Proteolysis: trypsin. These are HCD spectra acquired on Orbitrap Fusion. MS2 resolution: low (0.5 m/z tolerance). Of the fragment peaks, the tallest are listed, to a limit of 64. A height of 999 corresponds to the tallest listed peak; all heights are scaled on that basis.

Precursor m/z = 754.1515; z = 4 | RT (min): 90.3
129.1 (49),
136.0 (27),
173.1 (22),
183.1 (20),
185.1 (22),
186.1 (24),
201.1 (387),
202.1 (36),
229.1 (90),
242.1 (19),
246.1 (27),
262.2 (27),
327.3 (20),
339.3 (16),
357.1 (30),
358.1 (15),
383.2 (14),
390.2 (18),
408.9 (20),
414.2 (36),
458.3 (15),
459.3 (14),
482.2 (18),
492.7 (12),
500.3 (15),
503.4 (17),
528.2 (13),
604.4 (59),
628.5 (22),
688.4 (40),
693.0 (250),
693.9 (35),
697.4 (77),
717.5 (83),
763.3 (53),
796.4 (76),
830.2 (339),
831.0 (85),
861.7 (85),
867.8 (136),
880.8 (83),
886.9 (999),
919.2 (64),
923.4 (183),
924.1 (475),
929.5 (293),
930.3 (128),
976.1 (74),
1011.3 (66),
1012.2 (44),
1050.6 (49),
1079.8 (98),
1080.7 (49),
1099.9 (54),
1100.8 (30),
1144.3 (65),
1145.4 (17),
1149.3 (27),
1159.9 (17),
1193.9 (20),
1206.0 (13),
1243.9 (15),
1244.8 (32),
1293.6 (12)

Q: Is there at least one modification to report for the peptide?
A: None to report.

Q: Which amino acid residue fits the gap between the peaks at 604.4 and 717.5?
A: A residue mass of 113.1, that of leucine or isoleucine (L/I), matches the observed gap of 113.1.

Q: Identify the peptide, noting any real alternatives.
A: DLQGLTVEHAIDSFREGETVVLTLKDK
ID confidence: 99%

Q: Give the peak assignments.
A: y2 262.2, y5 604.4, y6 717.5, y7^2+ 408.9, y15^2+ 861.7, y16^2+ 919.2, y18^2+ 1011.3, y19^2+ 1079.8, y20^2+ 1144.3, y20^3+ 763.3, y21^2+ 1193.9, y22^3+ 830.2, y23^3+ 867.8, y24^3+ 886.9, y25^3+ 929.5, b2 229.1, b3 357.1, b4 414.2, b6 628.5, b20^2+ 1099.9, b21^2+ 1149.3, y1-H2O 129.1, y24-H2O^3+ 880.8, y25-H2O^3+ 923.4, a2 201.1

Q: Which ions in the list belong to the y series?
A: y2, y5, y6, y7, y15, y16, y18, y19, y20, y21, y22, y23, y24 and y25.